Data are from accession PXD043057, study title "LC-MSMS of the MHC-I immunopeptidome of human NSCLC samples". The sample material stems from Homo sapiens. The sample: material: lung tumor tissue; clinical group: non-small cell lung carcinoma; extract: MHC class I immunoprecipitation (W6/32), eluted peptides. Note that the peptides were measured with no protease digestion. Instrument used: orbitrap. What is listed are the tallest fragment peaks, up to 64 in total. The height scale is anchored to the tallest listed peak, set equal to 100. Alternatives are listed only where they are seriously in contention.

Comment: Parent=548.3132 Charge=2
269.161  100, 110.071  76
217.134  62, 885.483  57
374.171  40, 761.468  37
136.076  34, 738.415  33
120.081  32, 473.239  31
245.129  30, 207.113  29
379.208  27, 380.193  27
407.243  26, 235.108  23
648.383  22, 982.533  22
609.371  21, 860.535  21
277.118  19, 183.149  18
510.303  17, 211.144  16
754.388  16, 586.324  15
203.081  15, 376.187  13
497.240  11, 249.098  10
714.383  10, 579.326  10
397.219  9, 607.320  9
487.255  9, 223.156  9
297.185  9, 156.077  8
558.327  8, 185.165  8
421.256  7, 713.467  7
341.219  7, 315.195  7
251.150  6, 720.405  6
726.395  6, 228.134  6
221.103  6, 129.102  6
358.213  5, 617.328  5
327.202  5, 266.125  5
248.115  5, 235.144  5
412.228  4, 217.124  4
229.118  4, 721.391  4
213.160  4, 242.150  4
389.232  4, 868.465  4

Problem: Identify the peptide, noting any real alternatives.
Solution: LPFEVLQHI
How sure: confident, 99%

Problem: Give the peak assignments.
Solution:
mz,ion
269.161,y2
397.219,y3
510.303,y4
609.371,y5
738.415,y6
885.483,y7
982.533,y8
211.144,b2
358.213,b3
487.255,b4
586.324,b5
251.150,y2-18
379.208,y3-18
380.193,y3-17
720.405,y6-18
721.391,y6-17
183.149,a2
558.327,a5
185.165,internal-VL-28
213.160,internal-VL
217.134,internal-PF-28
229.118,internal-EV
242.150,internal-LQ
245.129,internal-PF
266.125,internal-QH
277.118,internal-FE
341.219,internal-VLQ
374.171,internal-PFE
376.187,internal-FEV
473.239,internal-PFEV
714.383,internal-PFEVLQ
110.071,imm(H)
120.081,imm(F)
Further peaks fit a co-eluting peptide: AYVLNIVRF (2+, m/z 547.82): b2 235.108, y3 421.256, y5 648.383, y6 761.468, y7 860.535